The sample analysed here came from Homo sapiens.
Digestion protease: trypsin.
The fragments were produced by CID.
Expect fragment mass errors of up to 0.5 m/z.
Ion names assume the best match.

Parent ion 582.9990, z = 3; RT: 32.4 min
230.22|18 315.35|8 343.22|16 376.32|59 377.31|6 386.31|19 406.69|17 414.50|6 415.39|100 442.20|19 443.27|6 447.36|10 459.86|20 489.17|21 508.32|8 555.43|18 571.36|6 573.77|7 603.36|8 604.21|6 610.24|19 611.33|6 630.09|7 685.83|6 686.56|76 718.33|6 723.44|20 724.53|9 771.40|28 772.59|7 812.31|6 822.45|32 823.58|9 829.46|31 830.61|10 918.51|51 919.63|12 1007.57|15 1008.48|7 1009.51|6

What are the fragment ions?
376.32 (y1+); 603.36 (y3+); 829.46 (y5+); 415.39 (y5++); 771.40 (b5+); 386.31 (b5++); 918.51 (b6+); 459.86 (b6++); 508.32 (b7++); 630.09 (b9++); 686.56 (b10++); 406.69 (y5-NH3++ or y5-H2O++); 489.17 (y6++ or y2+); 772.59 (b5+ M+1); 830.61 (y5+ M+1); 919.63 (b6+ M+1)

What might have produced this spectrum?
[TMT6plex]-NGIQEFPENIK[TMT6plex] - 99%

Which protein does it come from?
Erbin (ERBIN, Q96RT1), residues 102 to 112.

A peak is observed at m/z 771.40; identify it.
m/z 771.40 is identified as b5+, representing the first 5 residues (NGIQE), charge 1+.

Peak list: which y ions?
y1, y3 and y5.